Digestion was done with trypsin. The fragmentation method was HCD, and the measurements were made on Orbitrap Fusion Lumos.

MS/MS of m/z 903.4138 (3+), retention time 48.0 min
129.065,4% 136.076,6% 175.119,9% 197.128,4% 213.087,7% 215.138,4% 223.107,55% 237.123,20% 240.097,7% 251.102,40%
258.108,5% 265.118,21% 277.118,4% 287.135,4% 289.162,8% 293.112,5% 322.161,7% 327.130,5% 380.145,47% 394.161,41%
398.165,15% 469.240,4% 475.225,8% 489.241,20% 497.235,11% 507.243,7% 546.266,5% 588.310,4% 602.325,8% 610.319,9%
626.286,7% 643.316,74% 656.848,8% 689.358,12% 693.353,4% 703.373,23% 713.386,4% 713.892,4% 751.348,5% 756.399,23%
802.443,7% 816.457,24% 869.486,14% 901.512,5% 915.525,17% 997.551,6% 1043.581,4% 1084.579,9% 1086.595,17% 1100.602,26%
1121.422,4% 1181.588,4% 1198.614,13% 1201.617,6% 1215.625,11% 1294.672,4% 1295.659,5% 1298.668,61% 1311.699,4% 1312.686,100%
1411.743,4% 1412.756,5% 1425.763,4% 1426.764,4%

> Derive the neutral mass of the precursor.
2707.220 Da, obtained as 3 × (m/z − 1.00728).

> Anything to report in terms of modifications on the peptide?
No, nothing to report.

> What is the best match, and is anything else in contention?
EQSSSEDTDAAFELNSQLLPQENR (0.99)

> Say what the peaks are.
{"643.32": "y5", "756.40": "y6", "869.49": "y7", "1198.61": "y10", "1084.58": "y9", "175.12": "y1", "289.16": "y2", "322.16": "y5 2+", "240.10": "b2-H2O", "626.29": "y5-NH3", "997.55": "y8", "258.11": "b2", "546.27": "y4", "327.13": "b3-H2O", "1121.42": "b11", "1311.70": "y11", "1294.67": "y11-NH3", "1181.59": "y10-NH3"}

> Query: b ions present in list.
b2 and b11.